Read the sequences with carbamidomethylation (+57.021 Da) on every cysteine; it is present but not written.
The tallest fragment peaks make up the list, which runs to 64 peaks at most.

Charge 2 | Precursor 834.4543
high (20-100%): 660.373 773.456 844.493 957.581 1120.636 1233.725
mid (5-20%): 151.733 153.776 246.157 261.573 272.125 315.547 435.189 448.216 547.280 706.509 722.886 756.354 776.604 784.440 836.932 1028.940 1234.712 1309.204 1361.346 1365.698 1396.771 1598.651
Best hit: AAEYIYLALLVSDAR (99%)
PTMs: none
Calculated mass: 1666.8930 Da
Error: +0.6 ppm
Share of listed intensity explained: 69%
Backbone bonds with an ion: 10 of 14
From protein: NAD-specific glutamate dehydrogenase (gdhB, A0A0D8FYP6)
Species: Ferrimicrobium acidiphilum
Observed mass: 1666.894 Da
Order not fixed by the main ion series: A1-E3, S12-D13, A14-R15
Fragment ions: 246.157 = y2, 272.125 = b3, 435.189 = b4, 448.216 = y4, 547.280 = y5, 660.373 = y6, 773.456 = y7, 844.493 = y8, 957.581 = y9, 1120.636 = y10, 1233.725 = y11, 1396.771 = y12

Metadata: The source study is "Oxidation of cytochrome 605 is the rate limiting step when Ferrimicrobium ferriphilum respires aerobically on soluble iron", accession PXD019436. The sample comes from Ferrimicrobium acidiphilum DSM 19497. Recorded for this sample: strain: DSM 19497; material: cells. Proteins were subjected to digestion with trypsin. Fragmentation: HCD; instrument: Orbitrap Fusion.